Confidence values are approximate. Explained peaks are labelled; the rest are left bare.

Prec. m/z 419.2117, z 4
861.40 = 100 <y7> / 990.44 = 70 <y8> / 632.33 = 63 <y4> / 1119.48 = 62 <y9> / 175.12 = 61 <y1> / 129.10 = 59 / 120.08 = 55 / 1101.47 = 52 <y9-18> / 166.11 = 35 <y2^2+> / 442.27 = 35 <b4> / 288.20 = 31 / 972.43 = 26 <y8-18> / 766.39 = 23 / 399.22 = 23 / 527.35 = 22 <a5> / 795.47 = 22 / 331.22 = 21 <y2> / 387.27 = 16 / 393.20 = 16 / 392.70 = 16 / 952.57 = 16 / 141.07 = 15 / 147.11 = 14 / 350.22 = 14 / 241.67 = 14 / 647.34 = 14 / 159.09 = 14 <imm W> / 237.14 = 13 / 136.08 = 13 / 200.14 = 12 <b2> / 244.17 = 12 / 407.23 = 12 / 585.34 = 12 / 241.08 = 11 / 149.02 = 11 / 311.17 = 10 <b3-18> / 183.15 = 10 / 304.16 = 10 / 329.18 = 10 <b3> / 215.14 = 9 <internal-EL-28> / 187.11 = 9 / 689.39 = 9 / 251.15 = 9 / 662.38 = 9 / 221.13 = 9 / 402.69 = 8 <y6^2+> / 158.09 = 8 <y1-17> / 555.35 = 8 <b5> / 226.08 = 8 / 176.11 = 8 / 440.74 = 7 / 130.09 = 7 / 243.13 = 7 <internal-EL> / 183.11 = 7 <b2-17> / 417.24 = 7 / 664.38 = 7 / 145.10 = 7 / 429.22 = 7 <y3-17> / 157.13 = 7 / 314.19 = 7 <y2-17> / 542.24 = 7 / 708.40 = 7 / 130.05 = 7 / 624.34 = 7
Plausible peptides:
1. AKELIEEGGDWDRR - 0.99
Modified residues: none
Chemical formula: C71H112N22O25
Monoisotopic mass: 1672.8169 Da
Intensity explained: 53%
Bond coverage: 10 of 13
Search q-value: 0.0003
From protein: 26S proteasome non-ATPase regulatory subunit 6 (NEMVEDRAFT_v1g195005, A7SZN8)
Protein positions: 164-177
Protein's organism: Nematostella vectensis
Neutral mass: 1672.818 Da

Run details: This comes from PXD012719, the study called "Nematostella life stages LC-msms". organism=Nematostella vectensis. Digestion was done with trypsin. The experiment used Q Exactive as its mass spectrometer. The software merged each recognised isotope cluster into one peak at charge 1.